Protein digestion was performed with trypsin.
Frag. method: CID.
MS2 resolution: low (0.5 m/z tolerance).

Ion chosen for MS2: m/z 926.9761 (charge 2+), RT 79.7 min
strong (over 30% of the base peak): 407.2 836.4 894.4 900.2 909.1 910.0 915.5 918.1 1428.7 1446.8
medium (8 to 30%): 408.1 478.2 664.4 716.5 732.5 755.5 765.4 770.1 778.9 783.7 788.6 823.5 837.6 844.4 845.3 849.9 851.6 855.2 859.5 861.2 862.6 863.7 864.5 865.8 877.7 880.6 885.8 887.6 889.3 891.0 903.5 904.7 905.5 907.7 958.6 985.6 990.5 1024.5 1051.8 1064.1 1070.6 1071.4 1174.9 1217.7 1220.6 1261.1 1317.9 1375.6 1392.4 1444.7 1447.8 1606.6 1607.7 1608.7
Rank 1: NEYDAANLLGKQEFIK
P(correct): 55%
Other contenders: none of these (45%)
Observed mass: 1851.938 Da
Peak assignments:
- 1446.8: y_13
- 407.2: b_3 or y_3
- 1428.7: b_13-H2O
- 918.1: prec-H2O²⁺
- 664.4: y_5 or b_6
- 1447.8: y_13+i